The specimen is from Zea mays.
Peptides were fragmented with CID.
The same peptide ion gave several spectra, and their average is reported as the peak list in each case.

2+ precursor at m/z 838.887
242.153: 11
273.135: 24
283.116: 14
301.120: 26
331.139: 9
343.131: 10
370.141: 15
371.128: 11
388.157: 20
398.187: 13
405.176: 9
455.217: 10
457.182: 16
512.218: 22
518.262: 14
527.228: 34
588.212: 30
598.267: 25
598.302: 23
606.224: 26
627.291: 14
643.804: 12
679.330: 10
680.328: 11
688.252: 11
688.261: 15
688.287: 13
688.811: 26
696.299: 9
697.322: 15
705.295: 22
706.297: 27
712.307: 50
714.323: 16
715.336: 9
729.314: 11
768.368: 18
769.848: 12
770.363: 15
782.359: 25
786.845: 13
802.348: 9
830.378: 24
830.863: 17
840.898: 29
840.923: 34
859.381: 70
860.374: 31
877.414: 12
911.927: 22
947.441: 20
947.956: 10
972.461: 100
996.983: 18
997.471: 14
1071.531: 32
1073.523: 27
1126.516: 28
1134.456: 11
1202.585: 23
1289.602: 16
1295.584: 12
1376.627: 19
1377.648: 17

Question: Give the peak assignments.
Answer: {"y5": 598.27, "y6": 712.31, "y7": 859.38, "y8": 972.46, "y9": 1071.53, "y10": 1202.59, "y11": 1289.60, "y12": 1376.63, "y12^2": 688.81, "b2": 301.12, "b3": 388.16, "b5": 606.22, "b6": 705.30, "b2-H2O": 283.12, "b3-H2O": 370.14, "b3-NH3": 371.13, "b4-H2O": 457.18, "b5-H2O": 588.21, "b6-NH3": 688.26, "b8-H2O": 947.44, "a2": 273.14, "precursor-NH3^2": 830.38, "int. SSMV": 405.18, "y7 M+1": 860.37, "y12 M+1": 1377.65}

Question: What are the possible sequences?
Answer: NWSSMVLFNC[+57.0215]GHPK, probability 99%